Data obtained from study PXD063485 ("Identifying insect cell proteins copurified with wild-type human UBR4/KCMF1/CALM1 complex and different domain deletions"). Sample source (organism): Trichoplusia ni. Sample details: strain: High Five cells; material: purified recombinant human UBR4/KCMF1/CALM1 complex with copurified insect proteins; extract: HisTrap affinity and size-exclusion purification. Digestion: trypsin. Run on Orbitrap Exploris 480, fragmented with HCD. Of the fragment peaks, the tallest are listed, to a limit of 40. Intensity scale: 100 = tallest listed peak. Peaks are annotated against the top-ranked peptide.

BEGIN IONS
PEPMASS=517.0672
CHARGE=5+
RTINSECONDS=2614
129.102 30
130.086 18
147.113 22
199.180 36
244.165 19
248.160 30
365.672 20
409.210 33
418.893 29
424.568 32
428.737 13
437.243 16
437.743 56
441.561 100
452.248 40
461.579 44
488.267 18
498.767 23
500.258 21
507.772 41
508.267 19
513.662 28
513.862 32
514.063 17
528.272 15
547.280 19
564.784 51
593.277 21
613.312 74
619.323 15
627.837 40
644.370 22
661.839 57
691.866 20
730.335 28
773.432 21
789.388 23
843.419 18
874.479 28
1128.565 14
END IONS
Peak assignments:
147.113,y1 +K
248.160,y2 +T
593.277,y5 +DTE
730.335,y6 +H
365.672,y6++
843.419,y7 +L
500.258,y9++ +GV
564.784,y10++ +E
627.837,b10++
418.893,b10+++
691.866,b11++ +Q
461.579,b11+++
528.272,b13+++ +AE
547.280,b14+++ +G
129.102,y1-H2O
130.086,y1-NH3
619.323,b10-NH3++
513.662,p-NH3^5
513.862,p-NH3^5 M+1
514.063,p-NH3^5 M+2
Peptide candidates: {"QRRERVEVSNQAEGVLHDTETK": "good"}
Modified residues: none | Molecular formula: C105H177N37O39 | Calculated mass: 2580.3004 Da | Precursor mass error: -0.3 ppm | Protein's organism: Trichoplusia ni | Order not shown by the fragments: Q1-N10, D18-E20